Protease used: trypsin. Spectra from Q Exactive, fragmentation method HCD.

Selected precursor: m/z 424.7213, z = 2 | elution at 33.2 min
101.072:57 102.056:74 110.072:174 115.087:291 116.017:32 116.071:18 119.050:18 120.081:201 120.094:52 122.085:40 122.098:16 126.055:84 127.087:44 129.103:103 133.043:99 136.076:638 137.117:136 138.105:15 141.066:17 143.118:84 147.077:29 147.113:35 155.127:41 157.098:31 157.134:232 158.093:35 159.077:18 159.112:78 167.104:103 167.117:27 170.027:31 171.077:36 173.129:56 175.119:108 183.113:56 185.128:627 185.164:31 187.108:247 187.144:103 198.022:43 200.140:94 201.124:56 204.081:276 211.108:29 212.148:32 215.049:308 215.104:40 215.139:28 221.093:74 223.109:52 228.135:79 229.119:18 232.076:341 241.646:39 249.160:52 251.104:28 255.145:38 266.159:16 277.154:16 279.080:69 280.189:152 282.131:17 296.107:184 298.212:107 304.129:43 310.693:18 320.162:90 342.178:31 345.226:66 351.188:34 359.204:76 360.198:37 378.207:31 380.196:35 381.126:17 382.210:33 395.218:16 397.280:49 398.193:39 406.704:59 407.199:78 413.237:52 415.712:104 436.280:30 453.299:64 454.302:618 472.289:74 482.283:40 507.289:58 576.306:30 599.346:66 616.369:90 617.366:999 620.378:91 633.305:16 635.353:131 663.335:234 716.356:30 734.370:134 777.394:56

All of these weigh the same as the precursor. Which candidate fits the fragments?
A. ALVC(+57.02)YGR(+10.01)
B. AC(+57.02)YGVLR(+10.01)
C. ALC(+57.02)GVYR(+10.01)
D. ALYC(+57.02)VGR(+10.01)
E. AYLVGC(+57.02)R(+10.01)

B
Looking at matched b and y ions, we get 2 for A, 7 for B, 2 for C, 2 for D and 2 for E.

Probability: 0.99
Peak annotations: 133.04 Imm-C(cam) | 136.08 Imm-Y | 167.12 y(1)-H2O | 185.13 y(1) | 204.08 a(2) | 232.08 b(2) | 298.21 y(2) | 320.16 int(YGV) | 381.13 int(C(+57.02)YG) | 397.28 y(3) | 415.71 precursor-H2O^2+ | 454.30 y(4) | 617.37 y(5) | 777.39 y(6)